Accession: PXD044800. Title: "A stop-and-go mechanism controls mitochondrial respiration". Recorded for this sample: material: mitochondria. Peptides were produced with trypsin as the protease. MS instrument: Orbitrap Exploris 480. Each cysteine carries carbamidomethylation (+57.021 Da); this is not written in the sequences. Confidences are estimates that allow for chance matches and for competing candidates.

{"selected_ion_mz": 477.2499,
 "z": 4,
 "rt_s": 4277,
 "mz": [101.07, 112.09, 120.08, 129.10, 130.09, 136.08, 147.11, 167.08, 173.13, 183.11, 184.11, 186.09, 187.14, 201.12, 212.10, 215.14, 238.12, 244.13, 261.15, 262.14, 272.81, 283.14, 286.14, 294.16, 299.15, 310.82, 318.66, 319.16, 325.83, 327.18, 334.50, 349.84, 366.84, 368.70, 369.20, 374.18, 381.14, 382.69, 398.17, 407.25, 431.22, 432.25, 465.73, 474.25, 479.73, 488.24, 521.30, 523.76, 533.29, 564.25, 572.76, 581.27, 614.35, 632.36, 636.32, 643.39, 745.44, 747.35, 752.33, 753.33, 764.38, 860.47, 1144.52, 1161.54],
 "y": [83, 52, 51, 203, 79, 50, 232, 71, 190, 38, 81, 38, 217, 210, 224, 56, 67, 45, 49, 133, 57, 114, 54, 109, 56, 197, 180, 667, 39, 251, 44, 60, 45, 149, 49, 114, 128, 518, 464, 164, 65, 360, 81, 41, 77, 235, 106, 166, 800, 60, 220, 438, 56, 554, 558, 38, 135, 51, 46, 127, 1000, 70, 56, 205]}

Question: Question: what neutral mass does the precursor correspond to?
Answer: Multiplying (m/z − 1.00728) by 4 gives a neutral mass of 1904.970 Da.

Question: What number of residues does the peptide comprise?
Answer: Residues: 17.

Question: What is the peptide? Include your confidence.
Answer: RHLNDQPNADIVTIGDK
Match probability: 99%

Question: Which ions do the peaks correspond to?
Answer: 101.07 Q immonium; 112.09 R-NH3 immonium; 129.10 y1-H2O; 130.09 y1-NH3; 147.11 y1; 173.13 int VT-CO; 183.11 int VT-H2O; 184.11 int PN-CO; 186.09 int NA; 187.14 int TI-CO; 201.12 int VT; 212.10 int PN; 215.14 int TI; 244.13 y2-H2O; 261.15 b4++; 262.14 y2; 283.14 int PNA; 286.14 int IGD; 294.16 b2; 318.66 b5++; 319.16 y3; 325.83 b8+++; 374.18 b6-NH3++; 382.69 b6++; 398.17 int PNAD; 407.25 b3; 431.22 b7++; 432.25 y4; 479.73 b8-NH3++; 488.24 b8++; 521.30 b4; 523.76 b9++; 533.29 y5; 572.76 b10-NH3++; 581.27 b10++; 614.35 y6-H2O; 632.36 y6; 636.32 b5; 745.44 y7; 747.35 b6-NH3; 764.38 b6; 860.47 y8; 1144.52 b10-NH3; 1161.54 b10

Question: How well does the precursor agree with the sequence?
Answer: Error in ppm: 0.0 (calculated m/z 477.2499).

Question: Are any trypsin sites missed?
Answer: The peptide has 1, after R1.

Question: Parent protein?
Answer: ATP synthase subunit gamma, mitochondrial (ATP3, P38077), residues 130 to 146.

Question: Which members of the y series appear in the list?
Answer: y1, y2, y3, y4, y5, y6, y7 and y8.